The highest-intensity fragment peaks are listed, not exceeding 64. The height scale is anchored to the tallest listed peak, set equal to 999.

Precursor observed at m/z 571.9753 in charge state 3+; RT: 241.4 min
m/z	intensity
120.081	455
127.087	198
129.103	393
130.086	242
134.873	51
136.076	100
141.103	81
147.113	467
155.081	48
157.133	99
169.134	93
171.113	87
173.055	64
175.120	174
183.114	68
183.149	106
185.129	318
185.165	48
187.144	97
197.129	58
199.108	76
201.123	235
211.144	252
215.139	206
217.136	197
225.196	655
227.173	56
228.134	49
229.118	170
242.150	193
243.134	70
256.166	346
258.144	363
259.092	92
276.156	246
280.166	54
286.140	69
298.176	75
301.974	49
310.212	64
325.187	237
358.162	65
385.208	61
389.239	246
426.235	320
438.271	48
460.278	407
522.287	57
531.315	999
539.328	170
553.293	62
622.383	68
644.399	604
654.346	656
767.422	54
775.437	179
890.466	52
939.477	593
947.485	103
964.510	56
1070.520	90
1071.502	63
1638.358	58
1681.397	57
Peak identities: y5 531.315 | b6 654.346 | y6 644.399 | b9 939.477 | y1 147.113 | y4 460.278 | y1-H2O 129.103 | y2-H2O 258.144 | internal LAA 256.166 | b4 426.235 | internal LA 185.129 | y2 276.156 | y3 389.239 | y1-NH3 130.086 | internal PVQ 325.187 | internal LD-CO 201.123 | internal LE-CO 215.139 | internal QL 242.150 | y7 775.437 | internal LD 229.118 | y9 947.485 | internal LA-CO 157.133 | internal PV-CO 169.134 | b10 1070.520 | a2 171.113 | b2 199.108 | b3 298.176 | internal LE 243.134 | internal DLG 286.140 | internal GD 173.055 | internal AALE 385.208 | internal PV 197.129 | b5-NH3 522.287 | b7 767.422 | b3-H2O 280.166 | y8 890.466 | internal VQ 228.134 | internal PVQL 438.271
Proposed peptide: TPVQLDLGDMLAALEK
Confidence in the match: very strong, 98%
Runners-up: none
Modified residues: none; Formula: C75H128N18O25S; Theoretical neutral mass: 1712.9019 Da; Species: Homo sapiens; Order not shown by the fragments: T1-P2, L5-D6

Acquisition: The material is from Homo sapiens. Sample details: material: cell line; strain: HEYA8. enzyme=trypsin. The data were collected using HCD fragmentation.